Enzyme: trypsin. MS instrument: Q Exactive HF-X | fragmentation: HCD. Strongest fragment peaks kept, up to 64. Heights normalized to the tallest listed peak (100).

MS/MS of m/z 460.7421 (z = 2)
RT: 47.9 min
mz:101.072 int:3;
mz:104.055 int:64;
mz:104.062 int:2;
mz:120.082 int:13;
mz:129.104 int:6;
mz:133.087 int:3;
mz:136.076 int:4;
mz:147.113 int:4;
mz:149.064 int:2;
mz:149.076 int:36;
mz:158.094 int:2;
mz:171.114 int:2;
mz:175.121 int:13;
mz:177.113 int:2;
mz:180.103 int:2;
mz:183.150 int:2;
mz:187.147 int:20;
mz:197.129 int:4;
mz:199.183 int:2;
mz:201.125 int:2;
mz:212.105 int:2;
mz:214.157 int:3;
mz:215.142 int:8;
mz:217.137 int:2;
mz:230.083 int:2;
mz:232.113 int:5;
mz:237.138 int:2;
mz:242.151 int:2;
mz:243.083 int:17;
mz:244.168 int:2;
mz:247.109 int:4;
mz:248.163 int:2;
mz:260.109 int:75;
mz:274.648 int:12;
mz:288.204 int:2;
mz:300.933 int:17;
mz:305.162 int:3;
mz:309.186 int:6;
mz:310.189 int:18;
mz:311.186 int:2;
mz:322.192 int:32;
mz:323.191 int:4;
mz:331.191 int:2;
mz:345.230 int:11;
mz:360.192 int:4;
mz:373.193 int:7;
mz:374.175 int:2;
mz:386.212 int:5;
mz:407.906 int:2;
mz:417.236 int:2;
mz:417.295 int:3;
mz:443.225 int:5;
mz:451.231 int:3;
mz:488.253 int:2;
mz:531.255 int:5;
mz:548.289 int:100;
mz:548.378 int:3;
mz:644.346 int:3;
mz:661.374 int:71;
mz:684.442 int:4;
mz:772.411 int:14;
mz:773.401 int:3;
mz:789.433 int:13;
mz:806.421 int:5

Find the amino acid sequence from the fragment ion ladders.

The precursor ion (m/z 460.7421, charge 2+) has a neutral mass of 919.470 Da.

The y ions, taken from the C-terminus, build up from water plus a proton (19.018):
y1 175.121: +156.103 = R
y2 322.192: +147.071 = F
y3 451.231: +129.039 = E
y4 548.289: +97.058 = P
y5 661.374: +113.085 = L/I
y6 789.433: +128.059 = Q
Between the last y ion and the whole peptide (MH+): 131.04 = M

Take a proton (1.007) as the start and read the b series from the N-terminus:
b2 260.109: +259.102 = maybe C + R, or M + Q; order not shown
b3 373.193: +113.084 = L/I

The matched peptide is MQLPEFR, calculated mass 919.459 Da. Caveat: nothing in these steps tells L from I.

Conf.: almost certain
Ions assigned: {"101.07": "imm. Q", "104.06": "imm. M", "120.08": "imm. F", "158.09": "y1-NH3", "175.12": "y1", "214.16": "int QL-CO", "232.11": "a2", "242.15": "int QL", "243.08": "b2-NH3", "260.11": "b2", "274.65": "y4^2", "305.16": "y2-NH3", "322.19": "y2", "331.19": "y5^2", "373.19": "b3", "374.18": "int PEF", "386.21": "y6-H2O^2", "451.23": "y3", "548.29": "y4", "644.35": "y5-NH3", "661.37": "y5", "772.41": "y6-NH3", "789.43": "y6"}